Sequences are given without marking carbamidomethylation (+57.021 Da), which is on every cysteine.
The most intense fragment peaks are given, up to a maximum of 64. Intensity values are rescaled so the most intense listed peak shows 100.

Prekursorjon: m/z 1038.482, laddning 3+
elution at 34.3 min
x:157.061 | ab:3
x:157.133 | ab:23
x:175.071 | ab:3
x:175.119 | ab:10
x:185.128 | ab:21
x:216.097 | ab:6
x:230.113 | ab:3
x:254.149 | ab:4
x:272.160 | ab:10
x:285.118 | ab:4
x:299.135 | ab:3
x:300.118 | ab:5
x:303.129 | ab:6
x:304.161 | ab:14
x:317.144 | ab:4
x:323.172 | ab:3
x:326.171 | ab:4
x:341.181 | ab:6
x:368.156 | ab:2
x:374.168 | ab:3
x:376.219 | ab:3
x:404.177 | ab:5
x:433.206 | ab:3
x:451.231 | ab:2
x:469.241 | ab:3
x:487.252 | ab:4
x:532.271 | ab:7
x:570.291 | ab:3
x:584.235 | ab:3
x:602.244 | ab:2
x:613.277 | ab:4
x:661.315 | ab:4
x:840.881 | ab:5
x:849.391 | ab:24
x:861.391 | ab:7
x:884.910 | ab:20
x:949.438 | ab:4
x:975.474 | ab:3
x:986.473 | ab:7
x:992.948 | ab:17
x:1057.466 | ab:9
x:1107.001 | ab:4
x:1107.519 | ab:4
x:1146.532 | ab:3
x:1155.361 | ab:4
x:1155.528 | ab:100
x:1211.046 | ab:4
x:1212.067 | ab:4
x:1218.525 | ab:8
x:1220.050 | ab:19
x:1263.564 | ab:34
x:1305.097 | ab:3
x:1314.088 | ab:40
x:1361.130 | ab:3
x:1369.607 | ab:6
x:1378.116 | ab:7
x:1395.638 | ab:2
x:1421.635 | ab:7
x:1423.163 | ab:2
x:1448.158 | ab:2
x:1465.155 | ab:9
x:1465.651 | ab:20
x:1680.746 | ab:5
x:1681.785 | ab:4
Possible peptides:
1. ALSSQTSEPVESEAPPREPMEAEEVEER - 99%
PTMs: none | Chemical formula: C128H205N35O53S | Calculated mass: 3112.4143 Da | Share of listed intensity explained: 89% | Cleavages seen: 20 of 27 | From protein: Large proline-rich protein BAG6 (BAG6, P46379) | Protein positions: 215-242 | Neutral mass: 3112.424 Da | Stretches of unproven order: A1-L2, P15-E18, P19-E21, A22-E23
Fragment ions: 157.06 int. SS-H2O, 157.13 a2, 175.07 int. SS, 175.12 y1, 185.13 b2, 216.10 int. SQ, 230.11 int. QT, 254.15 b3-H2O, 272.16 b3, 285.12 int. SSQ-H2O, 299.14 int. SQT-H2O, 303.13 int. SSQ, 304.16 y2, 317.14 int. SQT, 326.17 int. EPV, 341.18 b4-H2O, 404.18 int. SSQT, 433.21 y3, 469.24 b5-H2O, 487.25 b5, 532.27 y4, 570.29 b6-H2O, 613.28 int. PVESEA, 661.32 y5, 840.88 y14-NH3²⁺, 849.39 y14²⁺, 861.39 y7, 884.91 y15²⁺, 949.44 y16²⁺, 992.95 y17²⁺, 1057.47 y18²⁺, 1107.00 y19²⁺, 1146.53 y20-H2O²⁺, 1155.53 y20²⁺, 1211.05 y21-H2O²⁺, 1218.53 y10, 1220.05 y21²⁺, 1263.56 y22²⁺, 1314.09 y23²⁺, 1369.61 y24-NH3²⁺, 1378.12 y24²⁺, 1421.64 y25²⁺, 1465.16 y26²⁺, 1465.65 y26²⁺ iso1, 1680.75 y14-NH3

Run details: The biological source of the sample is Homo sapiens. Recorded for this sample: clinical group: histologically normal; time: adult; material: monocytes; extract: basic reversed-phase peptide fractionation; method: basic reversed-phase fractionation, LTQ Orbitrap Elite; fraction: 08. Fragment ions were generated by HCD.